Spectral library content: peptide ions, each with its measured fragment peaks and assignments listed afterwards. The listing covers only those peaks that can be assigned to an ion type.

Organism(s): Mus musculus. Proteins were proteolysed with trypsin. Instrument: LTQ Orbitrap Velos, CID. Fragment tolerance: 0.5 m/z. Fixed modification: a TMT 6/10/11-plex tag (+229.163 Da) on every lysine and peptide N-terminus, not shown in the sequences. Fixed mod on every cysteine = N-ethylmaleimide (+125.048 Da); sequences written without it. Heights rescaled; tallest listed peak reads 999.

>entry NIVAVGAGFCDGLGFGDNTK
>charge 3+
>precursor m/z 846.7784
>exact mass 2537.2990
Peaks
Mz 376.31, height 221, assignment y1
Mz 455.96, height 247, assignment y6(2+)
Mz 457.24, height 171, assignment b2
Mz 484.50, height 187, assignment y7(2+)
Mz 556.34, height 428, assignment b3
Mz 627.34, height 434, assignment b4
Mz 644.05, height 167, assignment b10(2+)
Mz 706.36, height 182, assignment y4
Mz 726.44, height 999, assignment b5
Mz 727.44, height 469, assignment b5+i
Mz 730.20, height 832, assignment b12(2+)
Mz 745.40, height 214, assignment y5-18
Mz 763.38, height 950, assignment y5
Mz 764.38, height 336, assignment y5+i
Mz 777.46, height 151, assignment b13-18(2+)
Mz 783.56, height 166, assignment b6
Mz 786.60, height 712, assignment b13(2+)
Mz 815.12, height 925, assignment b14(2+)
Mz 826.49, height 203, assignment a7
Mz 854.56, height 229, assignment b7
Mz 888.62, height 359, assignment b15(2+)
Mz 907.16, height 318, assignment y15(2+)
Mz 910.51, height 384, assignment y6
Mz 917.29, height 159, assignment b16(2+)
Mz 950.38, height 211, assignment y7-17
Mz 967.48, height 671, assignment y7
Mz 968.54, height 390, assignment y7+i
Mz 1032.63, height 152, assignment y18-18(2+)
Mz 1058.64, height 207, assignment b9
Mz 1059.55, height 173, assignment b9+i
Mz 1082.28, height 802, assignment b19(2+)
$$$$
How sure: 99%

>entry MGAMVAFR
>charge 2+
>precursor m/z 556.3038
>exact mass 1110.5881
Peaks
Mz 175.14, height 149, assignment y1
Mz 305.17, height 162, assignment y2-17
Mz 333.27, height 122, assignment a1
Mz 361.18, height 164, assignment b1
Mz 376.23, height 183, assignment y7(2+) or y3-17
Mz 489.28, height 153, assignment b3
Mz 547.37, height 328, assignment precursor-18(2+)
Mz 620.26, height 463, assignment b4
Mz 623.35, height 98, assignment y5
Mz 719.32, height 646, assignment b5
Mz 751.36, height 597, assignment y7
Mz 772.38, height 236, assignment b6-18
Mz 790.38, height 999, assignment b6
Mz 937.44, height 451, assignment b7
$$$$
How sure: 99%